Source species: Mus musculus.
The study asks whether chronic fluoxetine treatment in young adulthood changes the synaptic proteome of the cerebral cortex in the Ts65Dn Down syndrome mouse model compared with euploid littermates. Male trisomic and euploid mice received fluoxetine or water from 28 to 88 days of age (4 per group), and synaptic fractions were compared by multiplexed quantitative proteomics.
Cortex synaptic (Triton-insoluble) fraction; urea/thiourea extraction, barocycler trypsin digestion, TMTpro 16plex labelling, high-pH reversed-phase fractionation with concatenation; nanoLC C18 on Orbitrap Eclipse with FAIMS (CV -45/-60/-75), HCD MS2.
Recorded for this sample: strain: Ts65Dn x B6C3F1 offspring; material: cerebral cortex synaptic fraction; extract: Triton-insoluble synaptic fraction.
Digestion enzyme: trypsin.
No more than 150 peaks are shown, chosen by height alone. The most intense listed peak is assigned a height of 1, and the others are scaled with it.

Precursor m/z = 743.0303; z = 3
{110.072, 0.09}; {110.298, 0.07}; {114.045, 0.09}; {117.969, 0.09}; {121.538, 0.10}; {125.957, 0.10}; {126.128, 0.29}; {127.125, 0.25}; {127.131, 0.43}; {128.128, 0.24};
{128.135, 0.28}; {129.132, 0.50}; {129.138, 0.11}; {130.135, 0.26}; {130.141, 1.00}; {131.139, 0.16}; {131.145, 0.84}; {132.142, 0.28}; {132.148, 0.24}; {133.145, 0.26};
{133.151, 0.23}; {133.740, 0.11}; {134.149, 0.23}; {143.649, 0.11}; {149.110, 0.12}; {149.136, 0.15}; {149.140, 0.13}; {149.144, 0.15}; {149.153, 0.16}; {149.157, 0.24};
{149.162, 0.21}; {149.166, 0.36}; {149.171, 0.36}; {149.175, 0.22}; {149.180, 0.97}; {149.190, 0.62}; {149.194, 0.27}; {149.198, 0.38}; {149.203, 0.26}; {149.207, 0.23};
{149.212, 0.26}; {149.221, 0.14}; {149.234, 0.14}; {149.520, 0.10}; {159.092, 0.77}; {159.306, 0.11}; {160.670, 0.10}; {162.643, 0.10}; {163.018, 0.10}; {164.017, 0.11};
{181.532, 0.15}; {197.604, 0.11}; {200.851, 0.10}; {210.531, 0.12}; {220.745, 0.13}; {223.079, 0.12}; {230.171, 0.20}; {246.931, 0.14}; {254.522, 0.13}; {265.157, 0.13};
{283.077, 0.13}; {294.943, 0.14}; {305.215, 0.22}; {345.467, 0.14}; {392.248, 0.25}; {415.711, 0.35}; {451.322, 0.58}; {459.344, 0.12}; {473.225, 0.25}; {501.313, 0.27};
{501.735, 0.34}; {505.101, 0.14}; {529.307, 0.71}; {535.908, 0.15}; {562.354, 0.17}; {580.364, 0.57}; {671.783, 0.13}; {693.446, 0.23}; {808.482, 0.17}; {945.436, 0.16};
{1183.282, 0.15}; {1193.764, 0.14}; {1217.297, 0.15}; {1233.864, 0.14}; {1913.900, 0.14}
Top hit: (tmtpro)-SHWDDGTNDSDLEK(tmtpro) [very strong]
PTMs: a TMTpro tag on the N-terminus and a TMTpro tag on K14 | Calculated monoisotopic mass: 2226.0686 Da | Explained intensity: 53% | Backbone bonds with an ion: 9 of 13 | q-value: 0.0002 | Protein match: Microtubule-associated protein 1A (Map1a, Q9QYR6) | Organism: Mus musculus
Identified fragments:
ion	m/z
immonium H	110.072
tag reporter	126.128
tag reporter	127.125
tag reporter	127.131
tag reporter	128.128
tag reporter	128.135
tag reporter	129.132
tag reporter	129.138
tag reporter	130.135
tag reporter	130.141
tag reporter	131.139
tag reporter	131.145
tag reporter	132.142
tag reporter	132.148
tag reporter	133.145
tag reporter	133.151
tag reporter	134.149
immonium W	159.092
b2^2	265.157
cleaved tag	305.215
b1	392.248
b4^2	415.711
y1	451.322
b5^2	473.225
a2	501.313
b6^2	501.735
b2	529.307
y2-H2O	562.354
y2	580.364
y3	693.446
y4	808.482
b5	945.436